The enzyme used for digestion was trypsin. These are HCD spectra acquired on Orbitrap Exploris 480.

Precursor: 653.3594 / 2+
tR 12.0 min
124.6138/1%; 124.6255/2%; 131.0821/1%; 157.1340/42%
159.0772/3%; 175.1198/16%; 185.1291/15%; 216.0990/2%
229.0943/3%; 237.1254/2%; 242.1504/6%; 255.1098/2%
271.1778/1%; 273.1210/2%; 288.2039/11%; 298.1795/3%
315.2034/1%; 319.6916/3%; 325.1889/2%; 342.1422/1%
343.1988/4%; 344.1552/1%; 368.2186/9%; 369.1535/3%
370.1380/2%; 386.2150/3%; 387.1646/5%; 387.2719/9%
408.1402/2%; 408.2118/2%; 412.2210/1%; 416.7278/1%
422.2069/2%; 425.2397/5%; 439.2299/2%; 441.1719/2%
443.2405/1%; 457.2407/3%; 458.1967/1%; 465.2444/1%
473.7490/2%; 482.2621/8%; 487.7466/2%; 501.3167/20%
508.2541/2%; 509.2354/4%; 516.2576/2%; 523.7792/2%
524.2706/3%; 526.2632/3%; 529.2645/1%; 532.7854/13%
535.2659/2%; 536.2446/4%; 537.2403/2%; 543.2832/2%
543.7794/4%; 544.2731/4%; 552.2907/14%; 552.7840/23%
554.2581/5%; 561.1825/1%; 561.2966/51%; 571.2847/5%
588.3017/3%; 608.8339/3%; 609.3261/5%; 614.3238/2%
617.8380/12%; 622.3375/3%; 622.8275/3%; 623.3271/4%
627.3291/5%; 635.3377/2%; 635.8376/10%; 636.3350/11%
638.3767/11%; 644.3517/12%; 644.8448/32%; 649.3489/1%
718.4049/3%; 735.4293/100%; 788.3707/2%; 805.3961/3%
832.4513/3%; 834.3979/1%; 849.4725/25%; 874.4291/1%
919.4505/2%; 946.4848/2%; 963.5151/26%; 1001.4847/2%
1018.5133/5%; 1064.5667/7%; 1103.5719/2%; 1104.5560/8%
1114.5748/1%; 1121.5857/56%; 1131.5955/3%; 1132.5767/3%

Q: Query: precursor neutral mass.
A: It comes to 1304.704 Da, via (m/z − 1.00728) × 2.

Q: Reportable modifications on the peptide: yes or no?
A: No modifications to list.

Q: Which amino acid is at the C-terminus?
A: Residue: arginine (R).

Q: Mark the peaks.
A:
- 175.12: y1
- 288.20: y2
- 387.27: y3
- 501.32: y4
- 638.38: y5
- 735.43: y6
- 368.22: y6 2+
- 849.47: y7
- 425.24: y7 2+
- 963.52: y8
- 482.26: y8 2+
- 1064.57: y9
- 532.79: y9 2+
- 1121.59: y10
- 561.30: y10 2+
- 617.84: y11 2+
- 185.13: b2
- 242.15: b3
- 343.20: b4
- 457.24: b5
- 571.28: b6
- 805.40: b8
- 919.45: b9
- 1018.51: b10
- 1131.60: b11
- 271.18: y2-NH3
- 718.40: y6-NH3
- 832.45: y7-NH3
- 416.73: y7-NH3 2+
- 946.48: y8-NH3
- 473.75: y8-NH3 2+
- 523.78: y9-H2O 2+
- 524.27: y9-NH3 2+
- 1103.57: y10-H2O
- 1104.56: y10-NH3
- 552.29: y10-H2O 2+
- 552.78: y10-NH3 2+
- 608.83: y11-H2O 2+
- 609.33: y11-NH3 2+
- 325.19: b4-H2O
- 439.23: b5-H2O
- 554.26: b6-NH3
- 788.37: b8-NH3
- 1001.48: b10-NH3
- 1114.57: b11-NH3
- 157.13: a2
- 315.20: a4
- 644.35: prec-H2O 2+
- 644.84: prec-NH3 2+
- 131.08: int. GT-CO
- 159.08: int. GT
- 216.10: int. TN
- 229.09: int. NN
- 255.11: int. GTN-H2O
- 273.12: int. GTN
- 387.16: int. GTNN

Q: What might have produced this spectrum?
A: AIGTNNPHNVLR
Confidence: 99%

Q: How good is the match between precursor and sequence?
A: The mass error is +7.1 ppm, as the calculated m/z is 653.3547.

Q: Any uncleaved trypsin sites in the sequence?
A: Zero missed sites.